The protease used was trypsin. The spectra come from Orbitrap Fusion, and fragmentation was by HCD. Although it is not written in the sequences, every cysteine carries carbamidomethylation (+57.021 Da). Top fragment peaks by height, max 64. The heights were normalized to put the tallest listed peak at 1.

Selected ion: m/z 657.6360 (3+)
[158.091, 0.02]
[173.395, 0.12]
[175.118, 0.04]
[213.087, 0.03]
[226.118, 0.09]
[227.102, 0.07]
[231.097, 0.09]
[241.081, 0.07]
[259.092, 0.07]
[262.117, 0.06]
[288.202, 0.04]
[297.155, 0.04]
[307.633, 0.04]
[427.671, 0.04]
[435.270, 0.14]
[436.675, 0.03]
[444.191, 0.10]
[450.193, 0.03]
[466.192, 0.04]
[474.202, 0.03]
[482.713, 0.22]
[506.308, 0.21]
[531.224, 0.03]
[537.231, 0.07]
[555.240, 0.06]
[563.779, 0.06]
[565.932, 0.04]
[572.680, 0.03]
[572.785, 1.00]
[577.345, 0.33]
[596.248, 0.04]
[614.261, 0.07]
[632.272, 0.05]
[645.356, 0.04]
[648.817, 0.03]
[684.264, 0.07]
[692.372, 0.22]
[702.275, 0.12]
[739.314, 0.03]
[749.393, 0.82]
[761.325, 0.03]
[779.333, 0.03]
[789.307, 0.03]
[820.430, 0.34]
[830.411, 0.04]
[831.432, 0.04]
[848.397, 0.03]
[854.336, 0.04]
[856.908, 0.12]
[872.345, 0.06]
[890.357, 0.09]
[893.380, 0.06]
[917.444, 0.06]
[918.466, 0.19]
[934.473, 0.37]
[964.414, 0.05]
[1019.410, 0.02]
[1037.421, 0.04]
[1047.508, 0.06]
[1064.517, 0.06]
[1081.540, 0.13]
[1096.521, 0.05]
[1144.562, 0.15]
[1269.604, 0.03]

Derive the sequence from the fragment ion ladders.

Taking the precursor at m/z 657.6360 with its charge of 3+, we get a neutral mass of 1969.886 Da.

Starting from water plus a proton (19.018), the y series reads from the C-terminus:
y1 175.118: +156.100 = R
y2 288.202: +113.084 = L/I
y3 435.270: +147.068 = F
y4 506.308: +71.038 = A
y5 577.345: +71.037 = A
y6 692.372: +115.027 = D
y7 749.393: +57.021 = G
y8 820.430: +71.037 = A
y9 934.473: +114.043 = N
y10 1081.540: +147.067 = F
Delta (MH+ - last y): 889.35 = an open gap

b ladder (N-terminus first), start = proton (1.007):
b2 259.092: +258.085 = maybe E + E
b? 555.240: +296.148 = an open gap
b? 702.275: +147.035 = M(+15.99)
b? 789.307: +87.032 = S
b? 890.357: +101.050 = T
b? 1037.421: +147.064 = F

The steps fix {258.085}{296.148}M(+15.99)STFNAGDAAFLR, where a mass stands for residues that they leave open. L stands for leucine or isoleucine, which have the same mass.

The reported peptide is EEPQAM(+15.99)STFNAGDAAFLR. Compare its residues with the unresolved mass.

EE accounts for the 258.085 gap (calc. 258.085).
PQA accounts for the 296.148 gap (calc. 296.148).
Total: 1969.884 Da calculated, 1969.886 Da from the precursor.

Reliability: 99%
Fragment ions: 749.39 = y7, 934.47 = y9, 820.43 = y8, 577.35 = y5, 692.37 = y6, 506.31 = y4, 435.27 = y3, 1081.54 = y10, 702.28 = b6, 856.91 = y16++, 444.19 = PQAM(+15.99) internal, 226.12 = PQ internal, 890.36 = b8, 231.10 = a2, 241.08 = b2-H2O, 684.26 = b6-H2O, 227.10 = EP internal, 259.09 = b2, 537.23 = b5-H2O, 872.35 = b8-H2O, 1064.52 = y10-NH3, 555.24 = b5, 917.44 = y9-NH3, 262.12 = FN internal, 632.27 = PQAM(+15.99)ST internal, 297.16 = PQA internal, 1037.42 = b9, 288.20 = y2, 466.19 = b4-H2O, 175.12 = y1, 848.40 = y16-NH3++, 789.31 = b7, 531.22 = PQAM(+15.99)S internal, 1019.41 = b9-H2O, 158.09 = y1-NH3